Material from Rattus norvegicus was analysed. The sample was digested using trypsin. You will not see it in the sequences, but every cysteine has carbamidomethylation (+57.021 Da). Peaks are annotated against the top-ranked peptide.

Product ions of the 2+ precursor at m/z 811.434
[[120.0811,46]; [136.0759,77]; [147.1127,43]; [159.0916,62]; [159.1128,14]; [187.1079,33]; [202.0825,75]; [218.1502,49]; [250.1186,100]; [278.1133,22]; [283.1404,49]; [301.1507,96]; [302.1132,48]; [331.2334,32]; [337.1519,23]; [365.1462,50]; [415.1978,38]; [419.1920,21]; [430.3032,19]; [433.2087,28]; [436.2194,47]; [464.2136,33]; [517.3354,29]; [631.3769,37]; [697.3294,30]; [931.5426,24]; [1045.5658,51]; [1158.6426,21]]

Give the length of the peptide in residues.
14 residues long.

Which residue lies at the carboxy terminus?
K, lysine.

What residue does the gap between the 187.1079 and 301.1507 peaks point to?
Peak-to-peak difference 114.0428; matches asparagine (N), residue mass 114.0429.

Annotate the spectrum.
147.1127 is y1 | 218.1502 is y2 | 331.2334 is y3 | 430.3032 is y4 | 517.3354 is y5 | 631.3769 is y6 | 1045.5658 is y9 | 1158.6426 is y10 | 187.1079 is b2 | 301.1507 is b3 | 464.2136 is b4 | 283.1404 is b3-H2O | 159.1128 is a2 | 436.2194 is a4 | 202.0825 is internal SN | 250.1186 is internal NY-CO | 278.1133 is internal NY | 302.1132 is internal DW | 365.1462 is internal SNY | 415.1978 is internal IDW | 136.0759 is imm. Y | 159.0916 is imm. W

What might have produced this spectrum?
VSNYIDWINSVIAK 0.99

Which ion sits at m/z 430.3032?
The ion at m/z 430.3032 is y4, corresponding to the last 4 residues (VIAK), charge 1+.